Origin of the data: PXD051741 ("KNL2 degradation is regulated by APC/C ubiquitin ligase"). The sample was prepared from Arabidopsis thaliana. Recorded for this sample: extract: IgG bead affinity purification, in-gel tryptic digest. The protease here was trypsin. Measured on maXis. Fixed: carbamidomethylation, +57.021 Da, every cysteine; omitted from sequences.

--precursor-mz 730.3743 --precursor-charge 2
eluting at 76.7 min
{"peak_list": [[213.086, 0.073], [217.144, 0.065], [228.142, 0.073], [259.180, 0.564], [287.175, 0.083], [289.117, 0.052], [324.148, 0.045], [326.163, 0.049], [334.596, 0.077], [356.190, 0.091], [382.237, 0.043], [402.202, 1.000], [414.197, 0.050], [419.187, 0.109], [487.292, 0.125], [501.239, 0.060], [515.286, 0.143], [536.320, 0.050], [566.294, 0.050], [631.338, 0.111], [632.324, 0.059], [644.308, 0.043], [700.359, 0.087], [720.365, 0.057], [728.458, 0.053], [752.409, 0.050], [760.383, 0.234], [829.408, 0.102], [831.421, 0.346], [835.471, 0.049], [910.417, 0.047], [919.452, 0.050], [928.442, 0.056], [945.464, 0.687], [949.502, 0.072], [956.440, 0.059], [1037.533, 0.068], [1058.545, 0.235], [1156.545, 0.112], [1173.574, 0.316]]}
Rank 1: [Delta:H(2)C(2)]-LFDINAELVEDR (90%)
Peak annotations: 259.18 = a2; 287.18 = b2; 402.20 = b3; 414.20 = internal DINA; 419.19 = y3; 487.29 = a4; 515.29 = b4; 631.34 = y5; 700.36 = b6; 760.38 = y6; 829.41 = b7; 831.42 = y7; 928.44 = y8-NH3; 945.46 = y8; 1058.55 = y9; 1156.55 = y10-NH3; 1173.57 = y10